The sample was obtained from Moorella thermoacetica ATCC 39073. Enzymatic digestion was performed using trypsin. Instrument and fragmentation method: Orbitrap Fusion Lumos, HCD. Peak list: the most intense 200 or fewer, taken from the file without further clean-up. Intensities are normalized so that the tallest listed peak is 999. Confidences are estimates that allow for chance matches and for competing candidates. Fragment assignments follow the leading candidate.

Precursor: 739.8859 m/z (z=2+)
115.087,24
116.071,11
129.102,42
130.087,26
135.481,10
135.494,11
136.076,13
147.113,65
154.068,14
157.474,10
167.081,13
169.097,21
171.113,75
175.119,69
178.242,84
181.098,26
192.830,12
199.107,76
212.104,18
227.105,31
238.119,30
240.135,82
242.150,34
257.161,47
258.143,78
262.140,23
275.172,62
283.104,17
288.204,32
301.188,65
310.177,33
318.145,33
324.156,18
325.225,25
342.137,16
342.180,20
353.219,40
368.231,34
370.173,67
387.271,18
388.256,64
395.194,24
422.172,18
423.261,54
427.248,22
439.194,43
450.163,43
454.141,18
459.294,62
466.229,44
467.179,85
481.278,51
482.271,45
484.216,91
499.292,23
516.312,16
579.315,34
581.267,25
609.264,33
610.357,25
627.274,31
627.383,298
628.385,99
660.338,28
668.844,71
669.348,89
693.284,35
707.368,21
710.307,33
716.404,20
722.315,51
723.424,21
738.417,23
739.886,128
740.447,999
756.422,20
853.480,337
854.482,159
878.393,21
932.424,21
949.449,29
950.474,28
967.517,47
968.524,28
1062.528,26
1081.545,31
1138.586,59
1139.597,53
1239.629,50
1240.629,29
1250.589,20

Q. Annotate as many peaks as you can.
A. y1 (147.113), y2 (275.172), y3 (388.256), y4 (459.294), y6 (627.383), y7 (756.422), y8 (853.480), y8++ (427.248), y9 (967.517), y11 (1138.586), y12 (1239.629), y13++ (668.844), b3 (240.135), b10 (949.449), y1-H2O (129.102), y1-NH3 (130.087), y2-H2O (257.161), y2-NH3 (258.143), y6-NH3 (610.357), y13-NH3++ (660.338), b7-NH3 (609.264), b10-NH3 (932.424), a2 (115.087), precursor++ (739.886), int. AP (169.097), int. PT-CO (171.113), int. PT-H2O (181.098), int. PT (199.107), int. NP (212.104), int. PE (227.105), int. LQ (242.150), int. PEP (324.156), int. PAAL (353.219), int. PTGN (370.173), int. PEPA (395.194), int. PEPAA (466.229), int. PAALQ (481.278), int. PTGNN (484.216), int. PEPAAL (579.315), int. PTGNNP (581.267), y6 iso1 (628.385), y13++ iso1 (669.348), y8 iso1 (854.482), y9 iso1 (968.524), y11 iso1 (1139.597), y12 iso1 (1240.629)

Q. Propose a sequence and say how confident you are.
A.
1. AAPTGNNPEPAALQK: 0.99